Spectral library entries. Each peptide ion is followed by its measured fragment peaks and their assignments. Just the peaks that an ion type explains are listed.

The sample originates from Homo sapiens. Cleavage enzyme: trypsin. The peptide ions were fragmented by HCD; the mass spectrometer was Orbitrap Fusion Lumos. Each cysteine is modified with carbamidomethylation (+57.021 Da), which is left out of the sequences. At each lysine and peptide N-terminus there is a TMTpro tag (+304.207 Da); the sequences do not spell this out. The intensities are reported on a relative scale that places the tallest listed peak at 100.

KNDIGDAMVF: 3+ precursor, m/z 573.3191
120.081	16	imm F
166.086	13	y1
265.154	7	y2
369.261	2	b1++
426.282	3	b2++
483.796	31	b3++
540.338	8	b4++
568.849	5	b5++
626.362	100	b6++
652.876	1	b7-H2O++
653.371	2	b7-NH3++
661.881	77	b7++
727.401	20	b8++
776.933	1	b9++
Estimated confidence: almost certain

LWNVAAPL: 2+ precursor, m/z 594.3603
159.091	4	imm W
229.154	100	y2
300.191	6	y3
301.128	3	int WN
305.214	5	whole tag
390.303	6	a1
418.298	29	b1
576.385	2	a2
604.377	11	b2
690.422	4	a3
718.420	65	b3
789.494	7	a4
817.488	24	b4
860.530	2	a5
871.498	2	b5-NH3
888.525	30	b5
931.573	2	a6
959.562	14	b6
Estimated confidence: almost certain

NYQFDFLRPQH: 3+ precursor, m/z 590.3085
110.071	31	imm H
120.081	49	imm F
136.076	63	imm Y
156.077	40	y1
226.118	5	int PQ
235.107	5	int FD-CO
263.102	5	int FD
267.109	3	y2-NH3
292.129	5	int YQ
305.214	7	whole tag
381.188	17	y3
391.263	4	a1
399.224	5	y6++
417.261	5	int FLR
419.257	100	b1
520.262	3	y4-NH3
532.287	4	int DFLR
537.289	9	y4
554.326	16	a2
582.321	39	b2
650.373	15	y5
682.384	6	a3
710.379	25	b3
780.415	3	y6-NH3
797.440	27	y6
807.423	3	b10++
895.444	4	y7-NH3
912.467	30	y7
955.447	5	b5-NH3
972.474	10	b5
1042.517	2	y8-NH3
1059.535	24	y8
1060.537	26	y8 isotope
1170.569	4	y9-NH3
1171.568	4	y9-NH3 isotope
Estimated confidence: almost certain